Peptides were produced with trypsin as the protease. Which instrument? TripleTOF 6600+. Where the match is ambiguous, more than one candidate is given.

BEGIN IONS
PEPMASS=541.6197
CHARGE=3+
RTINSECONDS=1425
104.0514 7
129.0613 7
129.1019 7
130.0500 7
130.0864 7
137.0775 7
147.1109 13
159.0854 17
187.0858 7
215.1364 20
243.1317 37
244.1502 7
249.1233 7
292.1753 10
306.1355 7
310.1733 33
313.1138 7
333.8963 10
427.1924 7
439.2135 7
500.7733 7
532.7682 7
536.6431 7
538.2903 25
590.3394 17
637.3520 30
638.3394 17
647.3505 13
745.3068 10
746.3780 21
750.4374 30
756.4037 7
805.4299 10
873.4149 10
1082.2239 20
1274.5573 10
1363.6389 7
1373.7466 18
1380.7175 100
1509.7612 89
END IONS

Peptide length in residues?
Length: 13 residues.

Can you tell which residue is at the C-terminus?
Lysine [K].

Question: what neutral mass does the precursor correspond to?
By the relation M = (m/z − 1.00728) × 3, M is 1621.837 Da.

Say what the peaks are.
147.1109	y1 +K
310.1733	y2 +Y
439.2135	y3 +E
538.2903	y4 +V
637.3520	y5 +V
750.4374	y6 +L
647.3505	y10^2+
1380.7175	y11 +S
1509.7612	y12 +E
243.1317	b2 +IE
745.3068	b6
873.4149	b7 +K
129.1019	y1-H2O
130.0864	y1-NH3
638.3394	y10-H2O^2+
746.3780	y12-H2O^2+
215.1364	a2

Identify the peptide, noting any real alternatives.
IESDWNKLVVEYK (confidence 99%)

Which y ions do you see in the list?
y1, y2, y3, y4, y5, y6, y10, y11 and y12.

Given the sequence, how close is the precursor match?
The calculated m/z comes out at 541.6190, for an error of +1.3 ppm.